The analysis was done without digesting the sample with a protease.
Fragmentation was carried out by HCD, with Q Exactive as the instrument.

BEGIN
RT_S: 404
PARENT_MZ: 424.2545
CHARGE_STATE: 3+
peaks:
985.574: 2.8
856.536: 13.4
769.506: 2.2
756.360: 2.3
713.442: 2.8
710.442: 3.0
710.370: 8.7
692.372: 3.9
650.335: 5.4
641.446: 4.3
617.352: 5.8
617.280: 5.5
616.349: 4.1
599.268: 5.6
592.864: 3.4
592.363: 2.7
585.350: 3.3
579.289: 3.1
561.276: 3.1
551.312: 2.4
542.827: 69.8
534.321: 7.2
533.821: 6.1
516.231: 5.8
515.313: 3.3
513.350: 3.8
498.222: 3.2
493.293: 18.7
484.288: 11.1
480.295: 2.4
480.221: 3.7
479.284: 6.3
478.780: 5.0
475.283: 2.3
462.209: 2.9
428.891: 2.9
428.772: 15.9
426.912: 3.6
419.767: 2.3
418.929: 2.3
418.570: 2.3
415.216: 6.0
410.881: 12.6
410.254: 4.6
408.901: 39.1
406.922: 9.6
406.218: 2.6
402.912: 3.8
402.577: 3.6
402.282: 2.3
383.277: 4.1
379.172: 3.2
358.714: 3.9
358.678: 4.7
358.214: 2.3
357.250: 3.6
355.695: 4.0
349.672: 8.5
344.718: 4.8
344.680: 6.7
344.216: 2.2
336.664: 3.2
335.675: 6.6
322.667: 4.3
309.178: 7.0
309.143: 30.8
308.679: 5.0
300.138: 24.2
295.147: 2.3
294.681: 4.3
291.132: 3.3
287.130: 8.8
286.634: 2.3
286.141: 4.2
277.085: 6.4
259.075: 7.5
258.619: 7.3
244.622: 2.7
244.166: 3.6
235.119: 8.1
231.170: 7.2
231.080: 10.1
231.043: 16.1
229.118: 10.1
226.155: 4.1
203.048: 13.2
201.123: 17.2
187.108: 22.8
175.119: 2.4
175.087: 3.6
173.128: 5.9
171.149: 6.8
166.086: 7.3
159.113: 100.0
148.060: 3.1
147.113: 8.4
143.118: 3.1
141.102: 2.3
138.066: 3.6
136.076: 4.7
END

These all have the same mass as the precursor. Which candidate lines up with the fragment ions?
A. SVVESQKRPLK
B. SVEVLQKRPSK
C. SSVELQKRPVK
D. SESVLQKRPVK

A

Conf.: very high, 98%
Ion assignments: 159.113 a(2); 542.827 y(9)^2+; 187.108 b(2); 493.293 y(8)^2+; 428.772 y(7)^2+; 856.536 y(7); 484.288 y(8)-18^2+; 147.113 y(1); 534.321 y(9)-18^2+ iso1; 533.821 y(9)-18^2+; 415.216 b(4); 641.446 y(5); 513.350 y(4); 357.250 y(3); 592.864 y(10)^2+ iso1; 985.574 y(8); 592.363 y(10)^2+; 419.767 y(7)-18^2+; 769.506 y(6)